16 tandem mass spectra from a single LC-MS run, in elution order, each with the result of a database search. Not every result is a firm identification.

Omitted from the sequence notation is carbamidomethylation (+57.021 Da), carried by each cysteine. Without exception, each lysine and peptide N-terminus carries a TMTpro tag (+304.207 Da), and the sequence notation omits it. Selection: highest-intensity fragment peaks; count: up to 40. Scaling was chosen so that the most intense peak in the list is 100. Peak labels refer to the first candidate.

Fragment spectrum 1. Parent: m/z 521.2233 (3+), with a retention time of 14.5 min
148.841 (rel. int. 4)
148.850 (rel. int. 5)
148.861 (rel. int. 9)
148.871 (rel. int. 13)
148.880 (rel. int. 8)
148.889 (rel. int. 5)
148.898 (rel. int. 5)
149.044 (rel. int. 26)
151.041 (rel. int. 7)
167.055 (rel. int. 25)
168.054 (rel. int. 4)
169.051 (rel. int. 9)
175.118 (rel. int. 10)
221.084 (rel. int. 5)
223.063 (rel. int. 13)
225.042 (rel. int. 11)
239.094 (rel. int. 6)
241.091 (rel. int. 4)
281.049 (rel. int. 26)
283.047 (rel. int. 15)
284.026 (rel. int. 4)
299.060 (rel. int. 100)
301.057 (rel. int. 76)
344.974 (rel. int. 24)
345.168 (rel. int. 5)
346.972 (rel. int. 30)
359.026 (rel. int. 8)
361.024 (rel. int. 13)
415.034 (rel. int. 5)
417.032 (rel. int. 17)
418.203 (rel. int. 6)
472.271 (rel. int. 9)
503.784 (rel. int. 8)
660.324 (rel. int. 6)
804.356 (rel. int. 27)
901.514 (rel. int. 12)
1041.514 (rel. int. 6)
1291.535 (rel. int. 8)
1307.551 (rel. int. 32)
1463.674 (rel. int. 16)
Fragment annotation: 175.12 y1 +R, 418.20 y3 +NE, 345.17 y5²⁺ +RD, 804.36 y6 +D, 660.32 b4-H3PO4
First choice: GNS(+79.97)DDRDNER
Confidence: 90%
Molecular formula: C50[13C]7H94N19[15N]2O28P | Taxon: Mus musculus

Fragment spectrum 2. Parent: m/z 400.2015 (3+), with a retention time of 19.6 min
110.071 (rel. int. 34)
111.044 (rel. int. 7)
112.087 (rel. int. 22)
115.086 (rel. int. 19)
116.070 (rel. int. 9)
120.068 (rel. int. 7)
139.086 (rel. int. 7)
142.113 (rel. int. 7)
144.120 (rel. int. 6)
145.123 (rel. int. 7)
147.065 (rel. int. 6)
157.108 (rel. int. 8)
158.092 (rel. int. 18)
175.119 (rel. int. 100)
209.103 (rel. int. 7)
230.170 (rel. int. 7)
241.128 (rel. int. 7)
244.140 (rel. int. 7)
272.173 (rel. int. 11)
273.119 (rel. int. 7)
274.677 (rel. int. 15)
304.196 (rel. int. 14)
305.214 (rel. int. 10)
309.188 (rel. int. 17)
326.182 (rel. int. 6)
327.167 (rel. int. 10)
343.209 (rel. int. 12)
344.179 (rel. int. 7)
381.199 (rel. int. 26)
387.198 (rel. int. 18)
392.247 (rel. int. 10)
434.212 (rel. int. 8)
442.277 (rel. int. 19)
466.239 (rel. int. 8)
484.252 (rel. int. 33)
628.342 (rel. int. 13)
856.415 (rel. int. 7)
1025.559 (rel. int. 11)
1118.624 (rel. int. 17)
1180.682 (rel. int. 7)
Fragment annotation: 175.12 y1 +R, 387.20 y3 +PD, 484.25 y4 +P, 392.25 b1 +S, 274.68 b2²⁺ +R, 157.11 y1-H2O, 158.09 y1-NH3, 273.12 y2-NH3, 466.24 y4-H2O, 309.19 b3-H3PO4²⁺, 112.09 immonium R-NH3, 305.21 cleaved tag
First choice: SRS(+79.97)PPDR
Confidence: 99%
Molecular formula: C40[13C]7H81N14[15N]2O18P | Taxon: Mus musculus

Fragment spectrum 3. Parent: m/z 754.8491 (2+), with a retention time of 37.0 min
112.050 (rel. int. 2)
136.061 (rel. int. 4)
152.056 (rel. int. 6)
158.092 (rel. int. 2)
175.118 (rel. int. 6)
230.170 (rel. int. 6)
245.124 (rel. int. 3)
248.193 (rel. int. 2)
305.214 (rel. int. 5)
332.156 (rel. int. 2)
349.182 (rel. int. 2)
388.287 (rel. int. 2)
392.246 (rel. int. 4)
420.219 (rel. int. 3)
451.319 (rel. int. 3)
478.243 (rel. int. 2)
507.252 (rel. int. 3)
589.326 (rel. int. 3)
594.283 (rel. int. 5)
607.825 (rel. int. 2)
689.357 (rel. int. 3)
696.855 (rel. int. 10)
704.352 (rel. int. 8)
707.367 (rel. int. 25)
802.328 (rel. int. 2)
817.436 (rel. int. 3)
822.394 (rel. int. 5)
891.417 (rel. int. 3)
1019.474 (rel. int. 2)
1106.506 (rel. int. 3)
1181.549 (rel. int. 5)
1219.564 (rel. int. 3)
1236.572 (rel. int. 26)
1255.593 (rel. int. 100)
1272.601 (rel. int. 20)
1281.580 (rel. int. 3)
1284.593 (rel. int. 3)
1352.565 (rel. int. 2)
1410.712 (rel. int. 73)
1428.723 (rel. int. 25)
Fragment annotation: 175.12 y1 +R, 349.18 y3 +SS, 420.22 y4 +A, 507.25 y5 +S, 594.28 y6 +S, 707.37 y7 +L, 822.39 y8 +D, 392.25 b1 +S, 802.33 b4 +QS(+79.97)D, 158.09 y1-NH3, 245.12 y2-NH3, 332.16 y3-NH3, 689.36 y7-H2O, 891.42 y9-H3PO4, 1019.47 y10-H3PO4, 589.33 b3-H3PO4, 704.35 b4-H3PO4, 817.44 b5-H3PO4, 305.21 cleaved tag
First choice: SQS(+79.97)DLSSASSR
Confidence: 99%
Molecular formula: C50[13C]7H99N16[15N]2O27P | Taxon: Mus musculus

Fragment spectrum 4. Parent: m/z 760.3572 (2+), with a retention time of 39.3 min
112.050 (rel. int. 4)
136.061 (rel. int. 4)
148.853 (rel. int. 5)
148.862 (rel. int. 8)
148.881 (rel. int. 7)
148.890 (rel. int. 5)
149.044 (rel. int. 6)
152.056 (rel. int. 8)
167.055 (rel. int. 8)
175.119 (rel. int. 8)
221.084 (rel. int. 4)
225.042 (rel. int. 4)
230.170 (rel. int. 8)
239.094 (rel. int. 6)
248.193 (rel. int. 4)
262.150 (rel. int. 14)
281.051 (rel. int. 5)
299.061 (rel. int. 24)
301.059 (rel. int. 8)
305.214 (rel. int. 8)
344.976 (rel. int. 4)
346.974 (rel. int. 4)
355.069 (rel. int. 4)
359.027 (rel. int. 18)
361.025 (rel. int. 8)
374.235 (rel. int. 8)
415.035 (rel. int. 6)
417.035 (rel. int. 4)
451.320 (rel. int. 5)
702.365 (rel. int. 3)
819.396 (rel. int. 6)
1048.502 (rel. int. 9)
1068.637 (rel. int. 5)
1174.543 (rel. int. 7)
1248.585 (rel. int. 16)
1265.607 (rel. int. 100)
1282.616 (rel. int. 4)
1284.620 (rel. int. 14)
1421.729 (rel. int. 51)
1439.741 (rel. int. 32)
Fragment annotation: 175.12 y1 +R, 262.15 y2 +S, 819.40 y9, 1048.50 y12 +GAT, 305.21 cleaved tag
First choice: S(+79.97)GATGGLSGGESR
Confidence: 90%
Molecular formula: C51[13C]7H100N17[15N]2O26P | Taxon: Mus musculus

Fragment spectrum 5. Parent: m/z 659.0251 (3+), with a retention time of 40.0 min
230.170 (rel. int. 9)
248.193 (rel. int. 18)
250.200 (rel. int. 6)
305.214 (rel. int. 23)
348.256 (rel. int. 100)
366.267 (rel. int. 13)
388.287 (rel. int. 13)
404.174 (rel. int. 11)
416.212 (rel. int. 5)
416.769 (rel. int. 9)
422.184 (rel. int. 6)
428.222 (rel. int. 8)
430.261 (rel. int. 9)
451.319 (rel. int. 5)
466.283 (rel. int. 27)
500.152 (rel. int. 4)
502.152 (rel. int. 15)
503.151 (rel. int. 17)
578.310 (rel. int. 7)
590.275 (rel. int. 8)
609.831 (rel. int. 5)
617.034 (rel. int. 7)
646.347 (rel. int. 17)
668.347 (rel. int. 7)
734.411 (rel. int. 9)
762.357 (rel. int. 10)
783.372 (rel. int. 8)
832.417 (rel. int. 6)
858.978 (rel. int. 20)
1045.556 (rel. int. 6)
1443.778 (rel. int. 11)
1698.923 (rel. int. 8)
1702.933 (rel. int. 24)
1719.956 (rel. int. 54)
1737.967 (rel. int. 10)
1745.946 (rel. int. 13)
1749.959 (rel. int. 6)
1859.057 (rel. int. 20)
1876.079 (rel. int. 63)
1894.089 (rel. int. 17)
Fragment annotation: 451.32 y1 +K, 416.77 y4²⁺ +PQR, 734.41 b4, 1045.56 b7-H3PO4, 305.21 cleaved tag
First choice: SRADLES(+79.97)PQRK
Confidence: 90%
Molecular formula: C68[13C]14H142N21[15N]4O28P | Taxon: Mus musculus

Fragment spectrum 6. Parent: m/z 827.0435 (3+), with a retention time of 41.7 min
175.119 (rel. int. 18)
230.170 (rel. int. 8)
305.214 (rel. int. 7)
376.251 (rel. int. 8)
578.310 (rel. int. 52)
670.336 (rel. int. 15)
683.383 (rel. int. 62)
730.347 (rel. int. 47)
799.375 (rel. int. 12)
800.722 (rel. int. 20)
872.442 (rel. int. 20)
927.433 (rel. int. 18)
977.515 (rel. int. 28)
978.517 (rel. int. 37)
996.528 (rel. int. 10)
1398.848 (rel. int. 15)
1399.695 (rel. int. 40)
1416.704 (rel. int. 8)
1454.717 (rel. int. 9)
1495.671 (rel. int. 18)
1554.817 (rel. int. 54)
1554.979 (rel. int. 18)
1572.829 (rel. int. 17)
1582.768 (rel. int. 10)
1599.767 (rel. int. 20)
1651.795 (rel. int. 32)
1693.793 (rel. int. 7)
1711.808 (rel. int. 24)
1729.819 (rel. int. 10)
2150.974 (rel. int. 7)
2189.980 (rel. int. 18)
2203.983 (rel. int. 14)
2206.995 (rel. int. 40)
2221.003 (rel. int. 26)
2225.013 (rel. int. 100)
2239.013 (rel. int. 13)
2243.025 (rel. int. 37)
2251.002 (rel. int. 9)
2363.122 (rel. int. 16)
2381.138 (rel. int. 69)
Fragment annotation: 175.12 y1 +R, 730.35 y6, 670.34 b3 +YSD, 799.38 b4 +E, 927.43 b5 +Q, 1454.72 b10, 1582.77 b11 +Q, 1711.81 y15-H3PO4, 1651.80 b12-H3PO4, 305.21 cleaved tag
First choice: YSDEQLNSGRQS(+79.97)PSQNER
Confidence: 85%
Competing matches: YSDEQLNS(+79.97)GRQSPSQNER, 5%
Same sequence; the site is what is uncertain.
Molecular formula: C91[13C]7H157N30[15N]2O41P | Taxon: Mus musculus

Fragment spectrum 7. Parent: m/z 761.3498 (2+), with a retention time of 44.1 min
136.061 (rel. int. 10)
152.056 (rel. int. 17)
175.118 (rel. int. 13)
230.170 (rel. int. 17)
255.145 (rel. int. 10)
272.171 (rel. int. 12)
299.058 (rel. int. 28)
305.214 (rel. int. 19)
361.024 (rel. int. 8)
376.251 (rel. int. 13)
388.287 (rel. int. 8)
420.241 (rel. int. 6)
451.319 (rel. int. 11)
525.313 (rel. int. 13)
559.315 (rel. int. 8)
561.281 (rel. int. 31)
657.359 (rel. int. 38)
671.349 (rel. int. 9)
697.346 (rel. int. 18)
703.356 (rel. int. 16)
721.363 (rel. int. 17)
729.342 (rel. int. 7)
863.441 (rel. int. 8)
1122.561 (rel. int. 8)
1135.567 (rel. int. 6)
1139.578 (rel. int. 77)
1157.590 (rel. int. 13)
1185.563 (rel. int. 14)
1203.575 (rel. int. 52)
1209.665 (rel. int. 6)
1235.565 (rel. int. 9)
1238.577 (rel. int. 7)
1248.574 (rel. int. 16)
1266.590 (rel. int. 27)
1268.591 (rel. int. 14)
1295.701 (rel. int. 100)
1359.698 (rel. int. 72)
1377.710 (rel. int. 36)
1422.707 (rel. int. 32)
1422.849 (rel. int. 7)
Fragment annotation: 175.12 y1 +R, 561.28 y5, 420.24 b1 +D, 863.44 b6-H3PO4, 305.21 cleaved tag
First choice: DSVTSS(+79.97)PGMTR
Confidence: 40%
Competing matches: DSVTS(+79.97)SPGMTR, 15%; DSVT(+79.97)SSPGMTR, 15%; DS(+79.97)VTSSPGMTR, 15%
Same sequence; the site is what is uncertain.
Taxon: Mus musculus

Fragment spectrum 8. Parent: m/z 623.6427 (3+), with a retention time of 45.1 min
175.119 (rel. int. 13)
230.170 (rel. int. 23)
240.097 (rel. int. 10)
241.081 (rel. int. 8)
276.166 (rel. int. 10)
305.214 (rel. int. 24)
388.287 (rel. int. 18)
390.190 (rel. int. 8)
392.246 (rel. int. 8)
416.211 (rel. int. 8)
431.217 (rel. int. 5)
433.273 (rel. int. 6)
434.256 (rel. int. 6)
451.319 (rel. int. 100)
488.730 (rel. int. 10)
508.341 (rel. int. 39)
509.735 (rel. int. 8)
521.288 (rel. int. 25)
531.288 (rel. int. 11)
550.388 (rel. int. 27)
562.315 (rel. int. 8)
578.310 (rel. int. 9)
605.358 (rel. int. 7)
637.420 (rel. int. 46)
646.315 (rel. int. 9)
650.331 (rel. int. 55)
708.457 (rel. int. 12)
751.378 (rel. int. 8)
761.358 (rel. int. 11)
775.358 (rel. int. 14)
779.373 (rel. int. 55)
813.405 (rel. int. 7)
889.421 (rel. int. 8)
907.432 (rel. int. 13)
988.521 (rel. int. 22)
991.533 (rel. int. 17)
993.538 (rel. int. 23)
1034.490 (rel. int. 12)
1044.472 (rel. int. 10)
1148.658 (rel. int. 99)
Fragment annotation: 451.32 y1 +K, 550.39 y2 +V, 637.42 y3 +S, 708.46 y4 +A, 392.25 b1 +S, 521.29 b2 +E, 650.33 b3 +E, 779.37 b4 +E, 907.43 b5 +Q, 761.36 b4-H2O, 889.42 b5-H2O, 751.38 a4, 305.21 cleaved tag
First choice: SEEEQS(+79.97)SASVK
Confidence: 85%
Competing matches: SEEEQSS(+79.97)ASVK, 10%
Same sequence; the site is what is uncertain.
Molecular formula: C62[13C]14H128N15[15N]4O32P | Taxon: Mus musculus

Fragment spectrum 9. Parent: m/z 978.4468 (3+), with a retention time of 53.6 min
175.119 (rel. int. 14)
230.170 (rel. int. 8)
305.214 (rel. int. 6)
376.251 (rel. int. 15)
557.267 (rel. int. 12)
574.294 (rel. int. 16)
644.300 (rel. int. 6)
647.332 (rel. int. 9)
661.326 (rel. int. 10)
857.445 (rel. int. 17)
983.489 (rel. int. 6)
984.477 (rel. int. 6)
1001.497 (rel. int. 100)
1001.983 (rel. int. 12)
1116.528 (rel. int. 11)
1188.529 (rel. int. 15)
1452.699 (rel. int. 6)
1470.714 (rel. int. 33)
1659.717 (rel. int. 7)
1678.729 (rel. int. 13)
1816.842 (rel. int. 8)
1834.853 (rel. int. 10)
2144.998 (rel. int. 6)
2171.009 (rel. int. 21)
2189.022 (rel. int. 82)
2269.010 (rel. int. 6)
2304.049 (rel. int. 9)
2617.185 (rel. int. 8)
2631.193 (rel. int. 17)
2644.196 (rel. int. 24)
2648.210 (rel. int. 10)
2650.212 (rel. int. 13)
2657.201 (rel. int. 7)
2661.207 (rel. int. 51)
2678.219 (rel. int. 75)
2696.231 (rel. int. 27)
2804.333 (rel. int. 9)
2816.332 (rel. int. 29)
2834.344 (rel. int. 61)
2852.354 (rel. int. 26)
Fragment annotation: 175.12 y1 +R, 574.29 y5, 661.33 y6 +S, 857.45 y8 +PV, 1001.50 y10 +GS, 1116.53 y11 +D, 1470.71 y15, 1001.98 y20²⁺, 2189.02 y22 +GE, 2304.05 y23 +D, 376.25 b1 +A, 557.27 y5-NH3, 644.30 y6-NH3, 983.49 y10-H2O, 984.48 y10-NH3, 1452.70 y15-H2O, 2171.01 y22-H2O, 647.33 b4-H3PO4, 1834.85 b16-H3PO4, 305.21 cleaved tag
First choice: ASS(+79.97)DGEGTMSRPASVDGSPVSPSTNR
Confidence: 50%
Competing matches: AS(+79.97)SDGEGTMSRPASVDGSPVSPSTNR, 40%
Same sequence; the site is what is uncertain.
Taxon: Mus musculus

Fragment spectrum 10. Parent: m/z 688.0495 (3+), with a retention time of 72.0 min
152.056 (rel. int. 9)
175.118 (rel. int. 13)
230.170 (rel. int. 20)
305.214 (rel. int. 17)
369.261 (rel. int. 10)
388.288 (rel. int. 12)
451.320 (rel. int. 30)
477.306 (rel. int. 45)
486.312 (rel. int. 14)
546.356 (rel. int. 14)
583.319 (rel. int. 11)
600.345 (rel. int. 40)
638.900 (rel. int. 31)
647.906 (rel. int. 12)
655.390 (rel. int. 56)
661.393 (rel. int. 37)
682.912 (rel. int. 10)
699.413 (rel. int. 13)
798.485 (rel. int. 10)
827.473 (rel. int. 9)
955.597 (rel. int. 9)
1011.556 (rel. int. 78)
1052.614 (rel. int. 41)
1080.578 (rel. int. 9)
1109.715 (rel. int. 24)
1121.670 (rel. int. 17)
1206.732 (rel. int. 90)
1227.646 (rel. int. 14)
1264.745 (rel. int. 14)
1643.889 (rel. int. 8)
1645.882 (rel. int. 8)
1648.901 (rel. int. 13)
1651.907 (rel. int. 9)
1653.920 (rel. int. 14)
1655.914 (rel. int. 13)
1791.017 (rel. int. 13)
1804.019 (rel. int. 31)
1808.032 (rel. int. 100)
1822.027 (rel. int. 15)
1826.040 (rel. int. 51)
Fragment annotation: 175.12 y1 +R, 600.35 y5, 699.41 y6 +V, 827.47 y7 +Q, 1011.56 y9 +PS, 369.26 b1²⁺ +K, 583.32 y5-NH3, 1080.58 y10-H3PO4, 1227.65 y11-H3PO4, 477.31 b3-H3PO4²⁺, 682.91 b7-H3PO4²⁺, 655.39 p-H3PO4³⁺, 305.21 cleaved tag
First choice: KFS(+79.97)PSQVPVQTR
Confidence: 99%
Molecular formula: C77[13C]14H151N20[15N]4O27P | Taxon: Mus musculus

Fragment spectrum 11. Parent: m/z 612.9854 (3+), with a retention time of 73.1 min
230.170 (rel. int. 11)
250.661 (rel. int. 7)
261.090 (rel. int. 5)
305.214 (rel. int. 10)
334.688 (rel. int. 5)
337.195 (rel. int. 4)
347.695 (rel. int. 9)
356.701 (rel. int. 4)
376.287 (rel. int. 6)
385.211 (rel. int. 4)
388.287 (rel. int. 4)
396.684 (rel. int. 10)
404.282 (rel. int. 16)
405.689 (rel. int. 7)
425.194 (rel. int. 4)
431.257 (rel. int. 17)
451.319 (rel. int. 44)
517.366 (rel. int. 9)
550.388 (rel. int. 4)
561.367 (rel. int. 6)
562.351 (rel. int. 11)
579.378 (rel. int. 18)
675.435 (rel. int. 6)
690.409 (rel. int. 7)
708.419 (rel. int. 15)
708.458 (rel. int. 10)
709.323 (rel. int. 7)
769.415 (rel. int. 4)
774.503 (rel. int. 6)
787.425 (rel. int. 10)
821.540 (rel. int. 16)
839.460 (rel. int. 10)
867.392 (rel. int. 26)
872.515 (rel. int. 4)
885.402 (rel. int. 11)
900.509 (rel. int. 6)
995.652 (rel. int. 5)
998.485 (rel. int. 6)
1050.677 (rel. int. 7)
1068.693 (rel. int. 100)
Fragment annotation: 451.32 y1 +K, 579.38 y2 +Q, 708.42 y3 +E, 839.46 y4 +M, 885.40 b6, 998.49 b7 +L, 561.37 y2-H2O, 562.35 y2-NH3, 690.41 y3-H2O, 431.26 b2-H3PO4, 709.32 b4-H2O, 787.43 b6-H3PO4, 867.39 b6-H2O, 900.51 b7-H3PO4, 305.21 cleaved tag
First choice: GS(+79.97)PTTGLMEQK
Confidence: 98%
Molecular formula: C63[13C]14H132N15[15N]4O27PS | Taxon: Mus musculus

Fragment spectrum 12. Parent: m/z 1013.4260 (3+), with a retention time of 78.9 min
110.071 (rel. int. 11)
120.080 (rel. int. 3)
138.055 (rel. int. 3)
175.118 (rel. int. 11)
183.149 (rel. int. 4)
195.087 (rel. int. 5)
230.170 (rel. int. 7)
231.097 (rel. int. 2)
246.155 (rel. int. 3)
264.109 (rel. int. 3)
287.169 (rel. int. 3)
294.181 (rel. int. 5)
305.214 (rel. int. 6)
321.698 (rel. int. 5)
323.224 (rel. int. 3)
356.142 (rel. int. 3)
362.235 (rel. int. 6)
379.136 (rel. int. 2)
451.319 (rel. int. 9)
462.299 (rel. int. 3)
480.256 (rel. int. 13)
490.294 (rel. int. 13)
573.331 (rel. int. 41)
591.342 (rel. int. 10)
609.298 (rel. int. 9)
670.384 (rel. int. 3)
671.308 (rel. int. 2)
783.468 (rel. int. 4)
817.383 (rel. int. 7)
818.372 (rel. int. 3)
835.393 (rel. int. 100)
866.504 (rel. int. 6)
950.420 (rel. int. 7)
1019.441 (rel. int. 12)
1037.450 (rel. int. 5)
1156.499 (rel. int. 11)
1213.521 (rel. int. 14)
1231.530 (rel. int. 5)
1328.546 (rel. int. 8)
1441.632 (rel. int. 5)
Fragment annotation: 175.12 y1 +R, 246.16 y2 +A, 480.26 y4 +SF, 609.30 y5 +E, 835.39 y7 +PE, 950.42 y8 +D, 362.24 b1 +G, 490.29 b2 +Q, 671.31 b3 +T(+79.97), 817.38 y7-H2O, 818.37 y7-NH3, 1019.44 y9-H3PO4, 1156.50 y10-H3PO4, 1213.52 y11-H3PO4, 1328.55 y12-H3PO4, 1441.63 y13-H3PO4, 573.33 b3-H3PO4, 670.38 b4-H3PO4, 783.47 b5-H3PO4, 462.30 a2, 195.09 int. GH, 231.10 int. TE, 356.14 int. PEE, 110.07 immonium H, 120.08 immonium F, 305.21 cleaved tag
First choice: GQT(+79.97)PLTEGSEDLDGHS(+79.97)DPEESFAR
Confidence: 98%
Molecular formula: C114[13C]7H187N31[15N]2O54P2 | Taxon: Mus musculus

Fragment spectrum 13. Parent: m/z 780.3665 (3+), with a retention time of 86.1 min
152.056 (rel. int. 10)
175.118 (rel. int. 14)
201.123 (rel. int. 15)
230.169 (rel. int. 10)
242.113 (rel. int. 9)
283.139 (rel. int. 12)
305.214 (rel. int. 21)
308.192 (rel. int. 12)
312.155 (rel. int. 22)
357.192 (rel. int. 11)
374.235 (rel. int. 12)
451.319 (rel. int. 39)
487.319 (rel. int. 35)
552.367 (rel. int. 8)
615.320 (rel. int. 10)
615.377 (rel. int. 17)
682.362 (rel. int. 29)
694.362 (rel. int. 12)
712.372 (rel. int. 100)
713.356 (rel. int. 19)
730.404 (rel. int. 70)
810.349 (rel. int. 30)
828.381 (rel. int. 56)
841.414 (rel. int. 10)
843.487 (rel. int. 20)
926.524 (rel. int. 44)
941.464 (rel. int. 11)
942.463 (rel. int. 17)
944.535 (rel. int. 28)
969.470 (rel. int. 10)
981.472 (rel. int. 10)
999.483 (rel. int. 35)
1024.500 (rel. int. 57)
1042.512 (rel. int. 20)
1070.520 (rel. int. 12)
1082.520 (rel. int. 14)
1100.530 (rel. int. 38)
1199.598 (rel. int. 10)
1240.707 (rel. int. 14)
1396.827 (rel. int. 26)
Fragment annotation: 175.12 y1 +R, 810.35 y7, 713.36 b3 +S(+79.97)IQ, 828.38 b4 +D, 941.46 b5 +L, 1042.51 b6 +T, 615.32 y6-H3PO4, 712.37 y7-H3PO4, 841.41 y8-H3PO4, 942.46 y9-H3PO4, 999.48 y10-H3PO4, 1100.53 y11-H3PO4, 1199.60 y12-H3PO4, 487.32 b2-H3PO4, 615.38 b3-H3PO4, 730.40 b4-H3PO4, 843.49 b5-H3PO4, 944.54 b6-H3PO4, 1024.50 b6-H2O, 201.12 int. TV, 283.14 int. PGQ, 305.21 cleaved tag
First choice: S(+79.97)IQDLTVTGTEPGQVS(+79.97)SR
Confidence: 95%
Molecular formula: C85[13C]7H158N24[15N]2O40P2 | Taxon: Mus musculus

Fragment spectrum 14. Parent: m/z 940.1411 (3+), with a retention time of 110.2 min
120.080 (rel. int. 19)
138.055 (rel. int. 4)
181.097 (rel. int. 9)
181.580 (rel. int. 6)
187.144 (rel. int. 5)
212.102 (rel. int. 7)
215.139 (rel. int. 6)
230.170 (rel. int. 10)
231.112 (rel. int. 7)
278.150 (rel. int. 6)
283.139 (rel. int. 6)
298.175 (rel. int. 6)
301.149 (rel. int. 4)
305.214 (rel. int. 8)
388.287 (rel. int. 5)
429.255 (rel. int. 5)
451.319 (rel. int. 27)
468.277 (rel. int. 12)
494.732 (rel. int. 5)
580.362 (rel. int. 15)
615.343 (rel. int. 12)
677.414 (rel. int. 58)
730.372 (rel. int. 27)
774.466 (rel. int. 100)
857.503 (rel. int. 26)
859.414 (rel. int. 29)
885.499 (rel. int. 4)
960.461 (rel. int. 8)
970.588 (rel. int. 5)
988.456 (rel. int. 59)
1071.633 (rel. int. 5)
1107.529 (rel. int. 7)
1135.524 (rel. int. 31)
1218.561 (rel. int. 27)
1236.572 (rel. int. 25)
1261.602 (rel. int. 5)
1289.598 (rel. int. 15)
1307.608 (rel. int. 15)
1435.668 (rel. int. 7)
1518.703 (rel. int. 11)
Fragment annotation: 451.32 y1 +K, 580.36 y2 +E, 677.41 y3 +P, 774.47 y4 +P, 468.28 b1 +Y, 615.34 b2 +F, 730.37 b3 +D, 859.41 b4 +E, 988.46 b5 +E, 1135.52 b6 +F, 1236.57 b7 +T, 1307.61 b8 +A, 1435.67 b9 +Q, 857.50 y5-H3PO4, 429.26 y5-H3PO4²⁺, 970.59 y6-H3PO4, 1071.63 y7-H3PO4, 1218.56 b7-H2O, 1289.60 b8-H2O, 1518.70 b10-H2O, 960.46 a5, 1107.53 a6, 187.14 int. TI-CO, 215.14 int. TI, 283.14 int. TAQ-H2O, 301.15 int. TAQ, 120.08 immonium F, 305.21 cleaved tag
First choice: YFDEEFTAQTITIT(+79.97)PPEK
Confidence: 99%
Molecular formula: C114[13C]14H195N22[15N]4O42P | Taxon: Mus musculus

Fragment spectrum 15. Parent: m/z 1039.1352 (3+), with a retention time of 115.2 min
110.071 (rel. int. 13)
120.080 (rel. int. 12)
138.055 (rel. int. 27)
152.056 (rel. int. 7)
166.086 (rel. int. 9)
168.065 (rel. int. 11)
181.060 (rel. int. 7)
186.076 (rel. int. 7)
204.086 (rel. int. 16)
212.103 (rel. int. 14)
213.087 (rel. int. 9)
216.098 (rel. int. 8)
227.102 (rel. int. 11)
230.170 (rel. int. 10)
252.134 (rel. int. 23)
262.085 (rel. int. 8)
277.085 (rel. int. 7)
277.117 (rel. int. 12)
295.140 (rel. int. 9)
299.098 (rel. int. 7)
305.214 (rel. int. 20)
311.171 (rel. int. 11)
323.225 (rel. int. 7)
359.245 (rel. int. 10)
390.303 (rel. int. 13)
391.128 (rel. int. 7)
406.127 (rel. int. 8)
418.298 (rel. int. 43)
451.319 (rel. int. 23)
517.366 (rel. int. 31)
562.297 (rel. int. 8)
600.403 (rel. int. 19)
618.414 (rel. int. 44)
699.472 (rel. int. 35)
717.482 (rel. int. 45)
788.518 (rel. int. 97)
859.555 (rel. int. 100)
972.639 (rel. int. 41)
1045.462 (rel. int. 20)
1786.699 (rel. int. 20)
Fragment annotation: 166.09 y1 +F, 418.30 b1 +I, 517.37 b2 +V, 618.41 b3 +T, 717.48 b4 +V, 788.52 b5 +A, 859.56 b6 +A, 972.64 b7 +I, 277.12 y2-H2O, 600.40 b3-H2O, 699.47 b4-H2O, 390.30 a1, 212.10 int. NP, 216.10 int. TN, 262.09 int. NM(+15.99), 277.09 int. M(+15.99)E, 311.17 int. PNV, 391.13 int. NM(+15.99)E, 406.13 int. M(+15.99)EE, 120.08 immonium F, 305.21 cleaved tag
First choice: IVTVAAIS(+79.97)QDSNPAT(+79.97)PNVSTNM(+15.99)EEF
Confidence: 15%
Competing matches: IVTVAAISQDS(+79.97)NPAT(+79.97)PNVSTNM(+15.99)EEF, 15%; IVTVAAISQDSNPAT(+79.97)PNVS(+79.97)TNM(+15.99)EEF, 15%; IVTVAAIS(+79.97)QDSNPATPNVS(+79.97)TNM(+15.99)EEF, 10%
Same sequence; the site is what is uncertain.

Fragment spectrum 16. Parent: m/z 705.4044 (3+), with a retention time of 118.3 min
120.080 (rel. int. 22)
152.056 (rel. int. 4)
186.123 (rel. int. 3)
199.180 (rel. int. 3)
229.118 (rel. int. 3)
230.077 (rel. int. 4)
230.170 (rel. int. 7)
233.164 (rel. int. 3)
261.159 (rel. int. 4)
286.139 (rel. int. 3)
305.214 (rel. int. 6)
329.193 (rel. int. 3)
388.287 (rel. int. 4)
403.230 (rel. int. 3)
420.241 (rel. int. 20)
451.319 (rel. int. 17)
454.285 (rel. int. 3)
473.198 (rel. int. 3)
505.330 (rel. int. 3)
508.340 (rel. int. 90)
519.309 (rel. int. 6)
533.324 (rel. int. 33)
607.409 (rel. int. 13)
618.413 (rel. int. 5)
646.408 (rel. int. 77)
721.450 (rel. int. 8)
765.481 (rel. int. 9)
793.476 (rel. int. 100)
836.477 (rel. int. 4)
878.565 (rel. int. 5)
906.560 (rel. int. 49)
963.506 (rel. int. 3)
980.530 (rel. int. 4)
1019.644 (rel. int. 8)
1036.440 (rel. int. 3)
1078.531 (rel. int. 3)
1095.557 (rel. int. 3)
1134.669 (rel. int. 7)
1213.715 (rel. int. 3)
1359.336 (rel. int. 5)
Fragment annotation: 451.32 y1 +K, 508.34 y2 +G, 607.41 y3 +V, 721.45 y4 +N, 836.48 y5 +D, 980.53 y7 +GS, 1095.56 y8 +D, 420.24 b1 +D, 533.32 b2 +I, 646.41 b3 +I, 793.48 b4 +F, 906.56 b5 +L, 1019.64 b6 +L, 1134.67 b7 +D, 963.51 y7-NH3, 1078.53 y8-NH3, 505.33 a2, 618.41 a3, 765.48 a4, 878.57 a5, 229.12 int. LD, 230.08 int. DN, 233.16 int. IF-CO, 261.16 int. IF, 286.14 int. LDG, 120.08 immonium F, 305.21 cleaved tag
First choice: DIIFLLDGSDNVGK
Confidence: 99%
Molecular formula: C83[13C]14H158N18[15N]4O29 | Taxon: Mus musculus

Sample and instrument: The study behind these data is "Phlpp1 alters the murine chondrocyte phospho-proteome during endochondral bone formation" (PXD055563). The sample was prepared from Mus musculus. Sample conditions: material: chondrocytes; extract: phosphopeptide enriched (Fe-NTA); fraction: 08. Digestion: trypsin. The instrument was Orbitrap Fusion Lumos.